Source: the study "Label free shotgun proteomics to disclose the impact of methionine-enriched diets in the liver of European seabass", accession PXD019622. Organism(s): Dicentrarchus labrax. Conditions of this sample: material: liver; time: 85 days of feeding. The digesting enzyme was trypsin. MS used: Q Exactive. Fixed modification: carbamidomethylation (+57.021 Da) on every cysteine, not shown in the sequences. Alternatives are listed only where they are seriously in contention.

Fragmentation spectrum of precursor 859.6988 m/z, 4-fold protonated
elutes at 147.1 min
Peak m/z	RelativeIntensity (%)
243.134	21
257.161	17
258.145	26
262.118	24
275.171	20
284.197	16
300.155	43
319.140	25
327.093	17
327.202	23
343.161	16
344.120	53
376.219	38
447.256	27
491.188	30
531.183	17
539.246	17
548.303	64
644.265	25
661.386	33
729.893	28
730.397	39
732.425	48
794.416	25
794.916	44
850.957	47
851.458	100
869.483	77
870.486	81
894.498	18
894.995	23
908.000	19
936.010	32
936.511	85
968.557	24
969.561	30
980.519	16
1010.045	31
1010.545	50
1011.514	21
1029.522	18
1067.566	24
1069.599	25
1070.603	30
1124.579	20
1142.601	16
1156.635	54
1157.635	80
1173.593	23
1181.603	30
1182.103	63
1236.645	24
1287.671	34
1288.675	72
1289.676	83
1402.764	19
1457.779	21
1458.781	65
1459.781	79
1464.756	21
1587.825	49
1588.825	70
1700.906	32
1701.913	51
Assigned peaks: 1289.68 b12 | 1587.83 b30^2 | 1236.65 y11 | 327.20 b3 | 895.00 y16^2 M+1 | 1464.76 y13 | 1011.51 b10-H2O | 1029.52 b10 | 894.50 y16^2 | 1142.60 b11
Likeliest peptide: KTPAELSTNSLFGMGNPLLDISAVVDKDFLDK (probable, 90%)
Elemental formula: C153H247N37O50S
Monoisotopic mass: 3434.7643 Da
Precursor mass error: +0.5 ppm
Backbone bonds with an ion: 8 of 31
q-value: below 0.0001
Source protein: Adenosine kinase (A0A8C4GDX3)
Order taken from the database: K1-P3, A4-S10, G13-N16, P17-L19, D20-I21, S22-L30, D31-K32
Likely co-fragmented peptide: VINDNFGIIEGLMSTVHAITATQK [z=3] - 275.17 y2 | 376.22 y3 | 447.26 y4 | 548.30 y5 | 661.39 y6 | 732.43 y7 | 869.48 y8 | 968.56 y9 | 1069.60 y10 | 1156.64 y11 | 1287.67 y12 | 1457.78 y14